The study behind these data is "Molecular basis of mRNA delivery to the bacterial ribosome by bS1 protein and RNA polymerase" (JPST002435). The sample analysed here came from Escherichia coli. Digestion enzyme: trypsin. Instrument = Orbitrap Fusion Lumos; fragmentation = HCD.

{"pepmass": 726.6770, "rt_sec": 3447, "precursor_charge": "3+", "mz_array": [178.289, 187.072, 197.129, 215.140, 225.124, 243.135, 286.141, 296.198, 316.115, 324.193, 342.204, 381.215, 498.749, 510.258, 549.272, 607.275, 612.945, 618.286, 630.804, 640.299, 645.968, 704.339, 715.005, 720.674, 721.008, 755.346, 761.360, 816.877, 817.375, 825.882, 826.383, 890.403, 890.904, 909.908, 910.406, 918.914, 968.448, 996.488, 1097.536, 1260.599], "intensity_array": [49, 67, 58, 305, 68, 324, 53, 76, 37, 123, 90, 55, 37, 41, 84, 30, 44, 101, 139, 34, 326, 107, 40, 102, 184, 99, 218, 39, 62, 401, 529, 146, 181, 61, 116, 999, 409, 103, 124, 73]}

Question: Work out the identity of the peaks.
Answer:
618.286 y(5)
755.346 y(6)
826.383 y(7)
996.488 y(9)
498.749 y(9) 2+
1097.536 y(10)
549.272 y(10) 2+
1260.599 y(11)
630.804 y(11) 2+
704.339 y(12) 2+
761.360 y(13) 2+
825.882 y(14) 2+
890.403 y(15) 2+
918.914 y(16) 2+
612.945 y(16) 3+
968.448 y(17) 2+
645.968 y(17) 3+
243.135 b(2)
342.204 b(3)
816.877 y(14)-H2O 2+
817.375 y(14)-NH3 2+
909.908 y(16)-H2O 2+
910.406 y(16)-NH3 2+
225.124 b(2)-H2O
324.193 b(3)-H2O
381.215 b(4)-H2O
510.258 b(5)-H2O
215.140 a(2)
720.674 prec-H2O 3+
721.008 prec-NH3 3+
187.072 internal GE
286.141 internal VGE
316.115 internal GEE
890.904 y(15) 2+ isotope

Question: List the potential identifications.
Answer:
1. ELVGEENFYTGIAHGEQER [almost certain, 99%]